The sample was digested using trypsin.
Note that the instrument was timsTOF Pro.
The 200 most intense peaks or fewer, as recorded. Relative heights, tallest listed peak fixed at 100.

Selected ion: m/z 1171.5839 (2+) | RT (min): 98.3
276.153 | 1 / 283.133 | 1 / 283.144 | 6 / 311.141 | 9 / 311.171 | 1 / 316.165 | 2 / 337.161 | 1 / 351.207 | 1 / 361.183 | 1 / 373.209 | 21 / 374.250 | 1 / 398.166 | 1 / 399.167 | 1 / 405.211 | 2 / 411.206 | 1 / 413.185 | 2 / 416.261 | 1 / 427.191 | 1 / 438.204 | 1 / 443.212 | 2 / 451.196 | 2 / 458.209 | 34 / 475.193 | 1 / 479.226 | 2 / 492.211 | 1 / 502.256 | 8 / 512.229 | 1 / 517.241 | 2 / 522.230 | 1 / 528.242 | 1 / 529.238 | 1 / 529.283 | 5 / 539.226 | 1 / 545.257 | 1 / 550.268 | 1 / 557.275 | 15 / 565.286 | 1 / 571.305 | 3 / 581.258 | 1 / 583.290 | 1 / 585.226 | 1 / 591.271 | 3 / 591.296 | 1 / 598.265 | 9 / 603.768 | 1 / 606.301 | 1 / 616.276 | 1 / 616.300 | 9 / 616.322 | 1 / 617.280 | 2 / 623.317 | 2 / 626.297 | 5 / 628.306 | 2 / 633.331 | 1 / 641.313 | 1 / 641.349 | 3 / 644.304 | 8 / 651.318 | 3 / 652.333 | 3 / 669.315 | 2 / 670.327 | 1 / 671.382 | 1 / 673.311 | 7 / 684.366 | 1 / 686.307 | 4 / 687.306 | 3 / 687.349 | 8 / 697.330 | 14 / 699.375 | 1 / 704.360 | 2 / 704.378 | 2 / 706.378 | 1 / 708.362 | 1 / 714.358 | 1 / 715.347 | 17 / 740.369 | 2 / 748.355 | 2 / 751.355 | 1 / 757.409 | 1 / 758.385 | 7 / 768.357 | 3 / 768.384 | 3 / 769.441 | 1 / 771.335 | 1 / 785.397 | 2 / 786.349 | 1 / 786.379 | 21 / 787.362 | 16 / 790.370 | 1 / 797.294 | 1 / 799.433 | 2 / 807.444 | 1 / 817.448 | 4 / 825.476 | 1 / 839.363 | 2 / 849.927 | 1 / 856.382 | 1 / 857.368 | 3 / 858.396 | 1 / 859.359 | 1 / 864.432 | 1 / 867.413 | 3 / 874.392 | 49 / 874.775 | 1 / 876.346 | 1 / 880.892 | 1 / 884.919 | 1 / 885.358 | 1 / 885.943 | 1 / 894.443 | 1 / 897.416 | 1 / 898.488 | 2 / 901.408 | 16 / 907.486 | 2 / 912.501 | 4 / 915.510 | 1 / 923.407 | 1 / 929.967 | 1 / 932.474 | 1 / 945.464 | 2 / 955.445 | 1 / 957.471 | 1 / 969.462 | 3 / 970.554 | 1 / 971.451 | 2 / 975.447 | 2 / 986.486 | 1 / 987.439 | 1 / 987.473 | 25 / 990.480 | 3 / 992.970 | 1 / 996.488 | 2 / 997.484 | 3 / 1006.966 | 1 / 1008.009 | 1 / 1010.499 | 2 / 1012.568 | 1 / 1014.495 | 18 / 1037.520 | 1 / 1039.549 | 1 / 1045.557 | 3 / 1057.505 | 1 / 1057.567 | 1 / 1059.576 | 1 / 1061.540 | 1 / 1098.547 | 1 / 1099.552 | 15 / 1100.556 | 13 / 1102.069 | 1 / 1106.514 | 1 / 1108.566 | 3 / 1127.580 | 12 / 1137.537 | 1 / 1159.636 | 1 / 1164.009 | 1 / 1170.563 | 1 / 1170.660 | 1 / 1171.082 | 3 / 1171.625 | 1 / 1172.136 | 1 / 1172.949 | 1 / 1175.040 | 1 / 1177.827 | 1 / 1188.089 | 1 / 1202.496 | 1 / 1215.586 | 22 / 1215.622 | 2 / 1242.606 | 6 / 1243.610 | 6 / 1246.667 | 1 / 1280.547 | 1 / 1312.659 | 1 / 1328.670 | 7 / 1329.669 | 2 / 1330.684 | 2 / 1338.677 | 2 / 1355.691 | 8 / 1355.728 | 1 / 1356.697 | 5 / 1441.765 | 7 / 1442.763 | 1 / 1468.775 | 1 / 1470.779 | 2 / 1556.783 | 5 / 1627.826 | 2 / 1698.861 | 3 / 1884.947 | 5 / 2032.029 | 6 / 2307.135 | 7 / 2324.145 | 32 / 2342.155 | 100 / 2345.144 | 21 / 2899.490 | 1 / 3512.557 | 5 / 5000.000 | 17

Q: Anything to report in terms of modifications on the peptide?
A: No, there is none to report.

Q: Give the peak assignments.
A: 276.153 y2 +EK, 373.209 y3 +P, 502.256 y4 +E, 616.300 y5 +N, 673.311 y6 +G, 787.362 y7 +N, 874.392 y8 +S, 987.473 y9 +L, 1215.586 y11 +DI, 1328.670 y12 +L, 1441.765 y13 +L, 1556.783 y14 +D, 1627.826 y15 +A, 1698.861 y16 +A, 849.927 y16++, 1884.947 y18 +VS, 2032.029 y19 +F, 311.141 b2 +FY, 458.209 b3 +F, 557.275 b4 +V, 644.304 b5 +S, 715.347 b6 +A, 786.379 b7 +A, 901.408 b8 +D, 1014.495 b9 +L, 1127.580 b10 +L, 1242.606 b11 +D, 1355.691 b12 +I, 1468.775 b13 +L, 856.382 y8-H2O, 857.368 y8-NH3, 969.462 y9-H2O, 1008.009 y19-NH3++, 626.297 b5-H2O, 697.330 b6-H2O, 768.384 b7-H2O, 996.488 b9-H2O, 283.144 a2, 529.283 a4, 687.349 a6, 758.385 a7, 2342.155 prec, 398.166 internal GNEP, 405.211 internal FVSA, 1243.610 b11 13C, 1329.669 y12 13C, 1330.684 y12 13C2, 1356.697 b12 13C, 1442.763 y13 13C

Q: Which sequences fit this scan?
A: FYFVSAADLLDILSNGNEPEK (0.99)

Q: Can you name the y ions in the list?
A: y2, y3, y4, y5, y6, y7, y8, y9, y11, y12, y13, y14, y15, y16, y18 and y19.

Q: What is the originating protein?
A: Dynein beta chain, ciliary (EDS130_LOCUS5098, A0A813T3S5, Adineta ricciae), residues 1623 to 1643 (not unique: other genes encoding it, 10).

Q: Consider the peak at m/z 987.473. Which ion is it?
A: It is y9 at m/z 987.473: the last 9 residues (LSNGNEPEK), charge 1+.

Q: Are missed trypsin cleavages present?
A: Missed cleavages: none.